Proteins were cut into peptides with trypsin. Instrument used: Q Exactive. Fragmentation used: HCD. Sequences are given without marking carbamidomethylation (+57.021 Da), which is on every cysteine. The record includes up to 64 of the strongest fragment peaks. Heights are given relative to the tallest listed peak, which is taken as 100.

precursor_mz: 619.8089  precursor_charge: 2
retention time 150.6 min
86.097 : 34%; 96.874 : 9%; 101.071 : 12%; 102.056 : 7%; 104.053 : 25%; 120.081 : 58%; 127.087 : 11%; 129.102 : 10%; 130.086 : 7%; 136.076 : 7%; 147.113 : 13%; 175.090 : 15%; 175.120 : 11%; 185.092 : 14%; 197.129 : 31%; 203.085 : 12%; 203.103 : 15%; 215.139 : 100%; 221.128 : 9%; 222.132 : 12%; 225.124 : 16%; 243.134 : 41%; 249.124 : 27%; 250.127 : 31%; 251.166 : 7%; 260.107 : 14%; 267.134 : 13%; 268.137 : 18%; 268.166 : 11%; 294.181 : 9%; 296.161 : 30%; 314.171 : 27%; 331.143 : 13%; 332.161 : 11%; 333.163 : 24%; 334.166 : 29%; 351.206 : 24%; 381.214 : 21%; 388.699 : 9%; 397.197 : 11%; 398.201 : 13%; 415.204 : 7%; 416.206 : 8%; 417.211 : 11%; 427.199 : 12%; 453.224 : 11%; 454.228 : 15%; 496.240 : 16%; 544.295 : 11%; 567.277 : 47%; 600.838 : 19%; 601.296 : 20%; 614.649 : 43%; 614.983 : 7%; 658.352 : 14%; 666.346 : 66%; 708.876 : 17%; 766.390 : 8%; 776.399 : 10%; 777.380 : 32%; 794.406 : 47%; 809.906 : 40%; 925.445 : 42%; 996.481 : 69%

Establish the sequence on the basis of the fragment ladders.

The precursor sits at m/z 619.8089 with charge 2+, so the neutral mass is 1237.603 Da.

Stepping through the y ions from the C-terminus, beginning from water plus a proton (19.018):
y1 147.113: +128.095 = K
y2 294.181: +147.068 = F
y3 381.214: +87.033 = S
y4 496.240: +115.026 = D
y5 567.277: +71.037 = A
y6 666.346: +99.069 = V
y7 794.406: +128.060 = Q
y8 925.445: +131.039 = M
y9 996.481: +71.036 = A
Delta (MH+ - last y): 242.13 = maybe E + L/I, or K + N; order not shown

b ladder as read from the N-terminus, with a proton (1.007) as the base:
b2 243.134: +242.127 = maybe E + L/I, or K + N; order not shown
b3 314.171: +71.037 = A

Together the steps give {242.127}AMQVADSFK, with each open stretch written as its mass.

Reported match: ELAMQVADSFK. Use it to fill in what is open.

The gap of 242.127 is EL, calculated 242.127.
The peptide's calculated mass is 1237.601 Da.

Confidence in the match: almost certain
Peak identities:
immonium L/I	86.097
immonium Q	101.071
a1	102.056
immonium M	104.053
immonium F	120.081
y1-H2O	129.102
y1-NH3	130.086
y1	147.113
int AM-CO	175.090
int AM	203.085
a2	215.139
b2-H2O	225.124
b2	243.134
int MQ	260.107
y2	294.181
b3-H2O	296.161
b3	314.171
int AMQ	331.143
y3	381.214
y7-H2O++	388.699
b4-H2O	427.199
y4	496.240
y5	567.277
y6	666.346
y7-H2O	776.399
y7-NH3	777.380
y7	794.406
y8	925.445
y9	996.481